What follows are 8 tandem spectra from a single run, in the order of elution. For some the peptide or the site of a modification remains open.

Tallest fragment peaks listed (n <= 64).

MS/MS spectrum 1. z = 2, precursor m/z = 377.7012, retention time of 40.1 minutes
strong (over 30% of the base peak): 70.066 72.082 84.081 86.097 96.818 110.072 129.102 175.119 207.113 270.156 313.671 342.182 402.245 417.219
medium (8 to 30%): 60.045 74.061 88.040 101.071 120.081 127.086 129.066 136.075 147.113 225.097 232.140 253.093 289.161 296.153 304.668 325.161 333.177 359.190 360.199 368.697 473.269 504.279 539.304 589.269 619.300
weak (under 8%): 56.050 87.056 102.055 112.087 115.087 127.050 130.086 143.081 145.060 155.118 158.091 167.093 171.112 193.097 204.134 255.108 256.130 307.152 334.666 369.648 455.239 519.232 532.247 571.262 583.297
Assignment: QSLGHGR
Probability: 25%
Fragment assignments:
y1	175.119
y2	232.140
y5	539.304
y5²⁺	270.156
y6²⁺	313.671
y1-NH3	158.091
y6-H2O²⁺	304.668
a1	101.071
precursor-H2O²⁺	368.697
Imm-S	60.045
Imm-L/I	86.097
Imm-H	110.072
Imm-R-NH3	112.087

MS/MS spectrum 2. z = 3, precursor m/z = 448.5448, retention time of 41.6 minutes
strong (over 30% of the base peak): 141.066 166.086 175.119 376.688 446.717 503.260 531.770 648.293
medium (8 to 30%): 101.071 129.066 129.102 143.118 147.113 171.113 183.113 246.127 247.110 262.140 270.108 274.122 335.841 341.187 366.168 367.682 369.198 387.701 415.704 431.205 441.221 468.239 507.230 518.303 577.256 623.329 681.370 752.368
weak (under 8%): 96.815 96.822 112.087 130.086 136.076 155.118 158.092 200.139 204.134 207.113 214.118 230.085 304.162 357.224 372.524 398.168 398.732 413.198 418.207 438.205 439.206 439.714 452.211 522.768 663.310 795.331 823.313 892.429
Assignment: no peptide assigned

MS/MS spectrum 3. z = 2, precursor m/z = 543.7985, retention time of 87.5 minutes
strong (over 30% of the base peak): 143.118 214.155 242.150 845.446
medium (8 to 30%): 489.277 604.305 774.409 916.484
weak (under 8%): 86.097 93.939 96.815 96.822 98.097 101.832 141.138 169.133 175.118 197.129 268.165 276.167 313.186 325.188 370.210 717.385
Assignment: VAADQLGSLGR
Probability: 40%
Fragment assignments:
y1	175.118
y5	489.277
y8	845.446
y9	916.484
b3	242.150
a2	143.118
a3	214.155
Imm-L/I	86.097

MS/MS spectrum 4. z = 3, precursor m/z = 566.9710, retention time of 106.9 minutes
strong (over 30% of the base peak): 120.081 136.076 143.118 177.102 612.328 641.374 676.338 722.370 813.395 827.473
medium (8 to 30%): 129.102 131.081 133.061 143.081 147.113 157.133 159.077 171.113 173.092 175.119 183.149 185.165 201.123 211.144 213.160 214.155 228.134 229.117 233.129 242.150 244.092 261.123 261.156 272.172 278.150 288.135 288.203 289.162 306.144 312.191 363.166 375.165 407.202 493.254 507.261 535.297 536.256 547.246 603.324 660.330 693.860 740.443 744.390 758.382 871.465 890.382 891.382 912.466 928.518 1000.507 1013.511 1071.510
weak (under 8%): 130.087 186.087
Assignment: none found

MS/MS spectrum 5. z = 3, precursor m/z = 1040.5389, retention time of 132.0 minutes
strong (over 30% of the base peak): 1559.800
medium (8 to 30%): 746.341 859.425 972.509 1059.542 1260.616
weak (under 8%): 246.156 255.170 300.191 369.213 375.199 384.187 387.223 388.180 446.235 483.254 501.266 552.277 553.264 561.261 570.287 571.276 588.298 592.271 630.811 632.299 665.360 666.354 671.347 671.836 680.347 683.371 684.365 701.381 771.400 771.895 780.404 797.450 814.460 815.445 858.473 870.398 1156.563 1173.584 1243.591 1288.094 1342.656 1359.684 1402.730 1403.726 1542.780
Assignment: unknown

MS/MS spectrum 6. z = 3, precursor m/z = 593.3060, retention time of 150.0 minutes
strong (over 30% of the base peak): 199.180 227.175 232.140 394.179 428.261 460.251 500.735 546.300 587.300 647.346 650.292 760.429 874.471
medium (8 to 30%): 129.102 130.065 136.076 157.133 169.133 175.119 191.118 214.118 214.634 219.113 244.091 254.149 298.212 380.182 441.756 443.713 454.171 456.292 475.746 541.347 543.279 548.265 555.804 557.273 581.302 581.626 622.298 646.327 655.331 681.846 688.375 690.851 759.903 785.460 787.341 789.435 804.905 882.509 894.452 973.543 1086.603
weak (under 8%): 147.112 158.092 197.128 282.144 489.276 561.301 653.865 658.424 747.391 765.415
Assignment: not identified

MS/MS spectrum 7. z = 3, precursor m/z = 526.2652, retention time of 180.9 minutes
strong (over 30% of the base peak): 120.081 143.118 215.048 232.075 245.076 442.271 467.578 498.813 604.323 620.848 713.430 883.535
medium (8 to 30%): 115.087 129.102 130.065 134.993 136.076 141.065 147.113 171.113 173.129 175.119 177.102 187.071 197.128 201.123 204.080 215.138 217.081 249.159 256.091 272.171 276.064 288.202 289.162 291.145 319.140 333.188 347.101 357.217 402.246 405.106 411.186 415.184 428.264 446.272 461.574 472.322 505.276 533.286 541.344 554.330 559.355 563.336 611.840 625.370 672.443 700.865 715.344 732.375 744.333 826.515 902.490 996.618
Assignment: unidentified

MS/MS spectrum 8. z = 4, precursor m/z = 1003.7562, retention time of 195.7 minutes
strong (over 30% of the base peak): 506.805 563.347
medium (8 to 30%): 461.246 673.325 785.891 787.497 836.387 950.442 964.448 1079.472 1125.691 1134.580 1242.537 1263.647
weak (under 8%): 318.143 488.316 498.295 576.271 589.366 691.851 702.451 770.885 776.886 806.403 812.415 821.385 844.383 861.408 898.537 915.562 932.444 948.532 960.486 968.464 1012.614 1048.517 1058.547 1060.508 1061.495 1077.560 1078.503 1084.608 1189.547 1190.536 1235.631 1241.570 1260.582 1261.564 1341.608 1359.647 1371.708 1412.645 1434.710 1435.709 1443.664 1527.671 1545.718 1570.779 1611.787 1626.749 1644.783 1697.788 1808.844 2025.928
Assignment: unknown

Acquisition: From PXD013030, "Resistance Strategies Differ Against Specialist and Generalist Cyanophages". Recorded for this sample: organism: Synechococcus; treatment: uninfected. Protease for the digest: trypsin. MS/MS on Q Exactive, fragmentation by HCD.